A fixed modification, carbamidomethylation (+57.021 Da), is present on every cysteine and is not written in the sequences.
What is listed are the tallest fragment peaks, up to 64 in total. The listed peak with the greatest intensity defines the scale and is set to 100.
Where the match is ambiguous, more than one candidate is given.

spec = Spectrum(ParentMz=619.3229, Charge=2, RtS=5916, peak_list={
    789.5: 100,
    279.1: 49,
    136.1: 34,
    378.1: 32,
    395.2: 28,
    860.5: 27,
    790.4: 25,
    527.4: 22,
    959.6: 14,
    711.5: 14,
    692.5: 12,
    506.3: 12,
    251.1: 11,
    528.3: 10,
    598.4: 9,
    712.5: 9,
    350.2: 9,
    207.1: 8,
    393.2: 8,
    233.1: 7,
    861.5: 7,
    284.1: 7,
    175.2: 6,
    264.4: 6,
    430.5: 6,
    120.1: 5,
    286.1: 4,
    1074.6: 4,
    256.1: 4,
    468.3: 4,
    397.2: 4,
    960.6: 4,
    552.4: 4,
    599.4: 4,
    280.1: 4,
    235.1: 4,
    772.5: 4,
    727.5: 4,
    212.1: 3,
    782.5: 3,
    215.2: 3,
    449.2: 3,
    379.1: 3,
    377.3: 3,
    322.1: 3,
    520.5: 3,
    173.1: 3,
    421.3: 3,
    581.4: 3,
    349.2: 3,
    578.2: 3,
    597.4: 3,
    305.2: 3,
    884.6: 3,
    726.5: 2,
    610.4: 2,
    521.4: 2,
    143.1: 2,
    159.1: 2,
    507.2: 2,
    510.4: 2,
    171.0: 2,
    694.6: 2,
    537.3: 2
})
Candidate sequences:
1. YDVAPWLAFR	very strong, 99%
Mods: none | Intensity explained: 64% | Backbone bonds with an ion: 9 of 9 | Source protein: TonB-dependent receptor (N4G62_01805, A0ABU5LLF3) | Observed mass: 1236.631 Da
Ions assigned: 120.1 immonium F, 159.1 immonium W, 175.2 y1, 251.1 a2, 279.1 b2, 305.2 y2-NH3, 322.1 y2, 350.2 a3, 378.1 b3, 379.1 b3 13C, 393.2 y3, 395.2 y6++, 421.3 a4, 449.2 b4, 506.3 y4, 507.2 y4 13C, 610.4 precursor-H2O++, 692.5 y5, 772.5 y6-NH3, 789.5 y6, 790.4 y6 13C, 860.5 y7, 861.5 y7 13C, 959.6 y8, 960.6 y8 13C, 1074.6 y9

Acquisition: Organisms in this study: Rhizobium sp. Leaf68 and Sphingomonas sp. Leaf257. The protein sample was treated with trypsin for digestion. Spectra were recorded on Orbitrap Fusion using HCD fragmentation. Fragment tolerance: 0.5 m/z.